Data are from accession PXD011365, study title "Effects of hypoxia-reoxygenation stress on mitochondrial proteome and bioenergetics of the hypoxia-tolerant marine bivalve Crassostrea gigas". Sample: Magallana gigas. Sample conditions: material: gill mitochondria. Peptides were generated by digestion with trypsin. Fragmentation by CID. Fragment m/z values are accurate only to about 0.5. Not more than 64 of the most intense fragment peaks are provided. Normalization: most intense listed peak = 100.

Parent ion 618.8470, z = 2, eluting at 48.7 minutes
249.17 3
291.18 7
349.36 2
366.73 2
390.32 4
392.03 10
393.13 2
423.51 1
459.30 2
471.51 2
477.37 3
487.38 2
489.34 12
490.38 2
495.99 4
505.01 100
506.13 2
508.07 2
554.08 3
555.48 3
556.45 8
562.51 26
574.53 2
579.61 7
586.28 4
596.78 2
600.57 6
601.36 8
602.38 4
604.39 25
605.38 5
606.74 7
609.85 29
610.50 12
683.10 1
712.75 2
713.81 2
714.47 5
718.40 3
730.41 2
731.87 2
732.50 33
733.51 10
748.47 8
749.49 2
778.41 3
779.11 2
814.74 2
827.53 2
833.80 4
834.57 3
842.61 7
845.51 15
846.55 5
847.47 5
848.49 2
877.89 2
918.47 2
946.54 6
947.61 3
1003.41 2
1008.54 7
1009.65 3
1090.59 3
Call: LDYLKDVVGSK
Confidence in the match: 0.99
Molecular formula: C56H93N13O18; Mass error: +2.7 ppm; Share of listed intensity explained: 74%; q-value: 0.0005; Measured neutral mass: 1235.679 Da
Peak labels: y3 at 291.18, y7^2+ at 366.73, y4 at 390.32, b3 at 392.03, b3 isotope at 393.13, a4 at 477.37, b4-18 at 487.38, y5 at 489.34, y5 isotope at 490.38, y9^2+ at 505.01, y10^2+ at 562.51, y6-18 at 586.28, y6 at 604.39, precursor-18^2+ at 609.85, y7-18 at 714.47, b6-18 at 730.41, y7 at 732.50, y7 isotope at 733.51, b6 at 748.47, b6 isotope at 749.49, y8-18 at 827.53, y8 at 845.51, y8 isotope at 846.55, b7 at 847.47, b7 isotope at 848.49, b8 at 946.54, b8 isotope at 947.61, y9 at 1008.54, y9 isotope at 1009.65, b10 at 1090.59